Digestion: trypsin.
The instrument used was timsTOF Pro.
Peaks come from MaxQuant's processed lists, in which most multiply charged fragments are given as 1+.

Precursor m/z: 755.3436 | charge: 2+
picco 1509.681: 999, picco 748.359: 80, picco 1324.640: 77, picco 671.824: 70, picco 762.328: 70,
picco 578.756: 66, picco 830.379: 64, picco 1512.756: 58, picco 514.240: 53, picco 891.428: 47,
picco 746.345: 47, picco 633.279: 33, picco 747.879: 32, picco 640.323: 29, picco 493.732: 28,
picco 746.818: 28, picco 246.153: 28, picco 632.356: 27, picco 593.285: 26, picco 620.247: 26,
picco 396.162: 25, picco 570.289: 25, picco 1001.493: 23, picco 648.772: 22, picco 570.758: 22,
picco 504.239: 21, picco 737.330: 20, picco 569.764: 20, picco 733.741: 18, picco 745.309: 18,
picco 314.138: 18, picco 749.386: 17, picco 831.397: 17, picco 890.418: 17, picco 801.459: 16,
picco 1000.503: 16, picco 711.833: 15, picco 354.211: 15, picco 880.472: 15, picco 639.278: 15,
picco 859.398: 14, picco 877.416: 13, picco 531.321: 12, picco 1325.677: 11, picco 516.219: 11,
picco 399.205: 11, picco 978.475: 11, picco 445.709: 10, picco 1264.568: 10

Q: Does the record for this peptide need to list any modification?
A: Yes. Modification entry: cyclisation to pyroglutamate on the N-terminus.

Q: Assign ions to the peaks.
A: y2 +AR 246.153; y4 +EE 504.239; y5 +E 633.279; y6 +E 762.328; y7 +K 890.418; y7^2+ 445.709; y8^2+ +H 514.240; y9^2+ +E 578.756; b6 748.359; b7 +E 877.416; y6-NH3 745.309; y9-H2O^2+ 569.764; b7-H2O 859.398; precursor-H2O^2+ 746.345; precursor-NH3^2+ 746.818; precursor 1509.681

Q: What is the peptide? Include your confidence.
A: [Gln->pyro-Glu]-QIEEHKEEEEAR (prob. 99%)

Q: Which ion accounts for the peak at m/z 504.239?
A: At m/z 504.239 the ion is y4, which denotes the last 4 residues (EEAR), charge 1+.